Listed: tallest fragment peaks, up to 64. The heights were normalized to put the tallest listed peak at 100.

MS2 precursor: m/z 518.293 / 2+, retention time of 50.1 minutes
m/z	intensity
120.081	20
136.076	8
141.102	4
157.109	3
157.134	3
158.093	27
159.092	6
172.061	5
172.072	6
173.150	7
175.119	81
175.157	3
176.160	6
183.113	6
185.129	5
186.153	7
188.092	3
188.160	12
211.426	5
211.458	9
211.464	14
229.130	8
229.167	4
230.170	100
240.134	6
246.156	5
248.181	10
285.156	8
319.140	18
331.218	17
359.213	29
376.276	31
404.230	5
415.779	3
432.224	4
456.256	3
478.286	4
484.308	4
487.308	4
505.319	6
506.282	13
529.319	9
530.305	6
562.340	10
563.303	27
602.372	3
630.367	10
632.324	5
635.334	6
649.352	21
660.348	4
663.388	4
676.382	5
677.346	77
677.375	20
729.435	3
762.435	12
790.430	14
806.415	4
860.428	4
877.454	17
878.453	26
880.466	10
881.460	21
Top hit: [TMT6plex]-EFGNLAR 99%
Modifications: a TMT 6/10/11-plex tag on the N-terminus
Elemental formula: C43[13C]4H75N12[15N]O13
Calculated monoisotopic mass: 1034.5712 Da
From protein: Cytochrome b-c1 complex subunit 8 (Uqcrq, Q9CQ69)
Protein positions: 4-10
Stretches of unproven order: none
Peaks accounted for: {"Imm-F": 120.081, "y_1-H2O": 157.109, "internal-LA-CO": 157.134, "y_1-NH3": 158.093, "internal-GN": 172.072, "y_1": 175.119, "internal-LA": 185.129, "y_2-NH3": 229.130, "whole tag": 230.170, "y_2": 246.156, "internal-GNL": 285.156, "internal-FGN": 319.140, "a_1": 331.218, "b_1": 359.213, "internal-FGNL": 432.224, "y_4-NH3": 456.256, "a_2": 478.286, "b_2": 506.282, "y_5": 530.305, "b_3": 563.303, "a_4": 649.352, "y_6-NH3": 660.348, "b_4": 677.346, "y_6": 677.375, "a_5": 762.435, "b_5": 790.430}

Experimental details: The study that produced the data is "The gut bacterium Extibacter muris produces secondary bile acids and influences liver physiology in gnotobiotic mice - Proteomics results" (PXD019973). Source species: Mus musculus. Experimental condition: material: liver. Proteins were digested with trypsin. These spectra were measured on Q Exactive HF.